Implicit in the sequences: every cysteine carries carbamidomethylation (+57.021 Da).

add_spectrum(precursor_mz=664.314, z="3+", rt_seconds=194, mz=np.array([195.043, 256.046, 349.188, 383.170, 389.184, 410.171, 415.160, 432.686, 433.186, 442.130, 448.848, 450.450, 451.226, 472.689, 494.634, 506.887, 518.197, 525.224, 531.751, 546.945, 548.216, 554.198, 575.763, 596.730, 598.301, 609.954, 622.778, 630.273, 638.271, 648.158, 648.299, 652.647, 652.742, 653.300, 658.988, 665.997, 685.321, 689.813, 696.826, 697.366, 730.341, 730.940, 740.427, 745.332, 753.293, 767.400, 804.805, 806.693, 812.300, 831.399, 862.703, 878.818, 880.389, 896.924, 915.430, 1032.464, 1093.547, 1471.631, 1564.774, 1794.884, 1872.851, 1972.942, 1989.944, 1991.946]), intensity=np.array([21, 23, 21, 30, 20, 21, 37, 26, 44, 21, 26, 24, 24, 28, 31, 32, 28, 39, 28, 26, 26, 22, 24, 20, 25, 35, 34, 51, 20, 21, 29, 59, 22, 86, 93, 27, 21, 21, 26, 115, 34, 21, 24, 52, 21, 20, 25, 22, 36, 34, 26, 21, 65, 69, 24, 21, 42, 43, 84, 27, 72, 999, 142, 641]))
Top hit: QANNNNNKPAGGNPNPQNK [0.60]
Neutral mass: 1989.920 Da
Explained peaks: 697.366 (y6); 349.188 (y6(2+)); 1093.547 (y11); 410.171 (b4-18); 638.271 (b6-18); 753.293 (b7-17); 880.389 (b8-18)

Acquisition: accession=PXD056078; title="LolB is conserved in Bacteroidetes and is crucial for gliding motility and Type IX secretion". Sample from Flavobacterium johnsoniae. Peptides were generated by digestion with trypsin. Tandem mass spectra were obtained on timsTOF Pro.